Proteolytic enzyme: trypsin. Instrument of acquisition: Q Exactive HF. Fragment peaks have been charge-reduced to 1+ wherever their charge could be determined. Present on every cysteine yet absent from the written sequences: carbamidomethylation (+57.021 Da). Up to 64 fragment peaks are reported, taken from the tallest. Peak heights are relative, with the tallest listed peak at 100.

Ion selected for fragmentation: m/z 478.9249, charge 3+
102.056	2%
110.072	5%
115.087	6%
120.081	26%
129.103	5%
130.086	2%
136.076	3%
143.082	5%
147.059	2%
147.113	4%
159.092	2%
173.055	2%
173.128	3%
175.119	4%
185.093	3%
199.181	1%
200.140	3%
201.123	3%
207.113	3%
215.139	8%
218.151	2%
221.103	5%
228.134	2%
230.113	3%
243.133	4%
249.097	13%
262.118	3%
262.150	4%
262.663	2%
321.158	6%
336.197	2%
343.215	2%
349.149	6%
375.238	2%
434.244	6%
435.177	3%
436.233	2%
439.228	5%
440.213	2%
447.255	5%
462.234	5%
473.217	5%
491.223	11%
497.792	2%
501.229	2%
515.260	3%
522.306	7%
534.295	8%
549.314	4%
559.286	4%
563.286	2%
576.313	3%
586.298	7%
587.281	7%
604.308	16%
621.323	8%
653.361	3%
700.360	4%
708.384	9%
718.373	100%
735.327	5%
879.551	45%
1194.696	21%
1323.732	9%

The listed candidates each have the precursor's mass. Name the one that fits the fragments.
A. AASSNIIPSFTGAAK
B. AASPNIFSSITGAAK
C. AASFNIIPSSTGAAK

AASFNIIPSSTGAAK, listed as C. Ion types: b and y; matched: 5 for A, 5 for B and 10 for C.

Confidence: firm
Explained peaks: y1 at 147.113; y2 at 218.151; y5 at 447.255; y6 at 534.295; y7 at 621.323; y8 at 718.373; b2 at 143.082; b3 at 230.113; b5 at 491.223; b6 at 604.308; y1-H2O at 129.103; y1-NH3 at 130.086; y2-H2O at 200.140; y2-NH3 at 201.123; b5-H2O at 473.217; b6-H2O at 586.298; b6-NH3 at 587.281; b7-NH3 at 700.360; a2 at 115.087; a6 at 576.313; int(PS) at 185.093; int(NI) at 228.134; int(FN) at 262.118; int(SFN) at 349.149; int(SFNI) at 462.234; int(PSSTGA) at 501.229; F immonium at 120.081